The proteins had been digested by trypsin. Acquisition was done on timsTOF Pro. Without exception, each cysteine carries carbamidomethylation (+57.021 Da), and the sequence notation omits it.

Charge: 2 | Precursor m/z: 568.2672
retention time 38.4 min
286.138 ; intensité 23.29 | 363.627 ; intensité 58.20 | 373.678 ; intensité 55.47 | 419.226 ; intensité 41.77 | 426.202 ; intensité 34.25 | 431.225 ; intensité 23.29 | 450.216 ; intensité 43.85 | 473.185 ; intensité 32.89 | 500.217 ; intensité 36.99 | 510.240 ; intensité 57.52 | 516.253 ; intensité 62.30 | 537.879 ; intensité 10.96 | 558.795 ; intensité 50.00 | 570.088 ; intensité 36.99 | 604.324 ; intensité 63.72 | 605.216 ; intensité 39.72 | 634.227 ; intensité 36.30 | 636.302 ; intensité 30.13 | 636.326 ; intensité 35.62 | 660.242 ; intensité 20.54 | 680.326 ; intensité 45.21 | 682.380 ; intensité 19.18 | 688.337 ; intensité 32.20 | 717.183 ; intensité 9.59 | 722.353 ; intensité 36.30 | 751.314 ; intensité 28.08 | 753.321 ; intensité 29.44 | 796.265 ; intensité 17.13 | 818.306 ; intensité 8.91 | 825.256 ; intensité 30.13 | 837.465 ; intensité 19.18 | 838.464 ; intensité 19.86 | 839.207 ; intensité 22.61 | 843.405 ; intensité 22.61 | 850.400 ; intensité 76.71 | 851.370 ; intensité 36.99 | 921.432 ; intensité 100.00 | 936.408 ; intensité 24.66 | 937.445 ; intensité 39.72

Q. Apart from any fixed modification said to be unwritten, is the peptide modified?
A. Modifications to report: none.

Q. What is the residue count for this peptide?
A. The peptide is 10 residues long.

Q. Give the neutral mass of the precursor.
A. Mass (neutral) 1134.520 Da, computed as (m/z − 1.00728) × 2.

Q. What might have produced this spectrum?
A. {"DVAVDWSESK": "very high, 99%"}

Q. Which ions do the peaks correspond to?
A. 921.432: y8; 850.400: y7; 450.216: y4; 636.302: y5; 751.314: y6; 286.138: b3

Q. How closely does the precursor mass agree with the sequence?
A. The calculated value is m/z 568.2669, and the resulting error is +0.5 ppm.

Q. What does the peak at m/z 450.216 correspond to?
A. m/z 450.216 is assigned as y4, that is, the last 4 residues (SESK), charge 1+.

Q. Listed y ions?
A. y4, y5, y6, y7 and y8.

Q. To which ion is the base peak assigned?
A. m/z 921.432 = y8; the last 8 residues (AVDWSESK), charge 1+.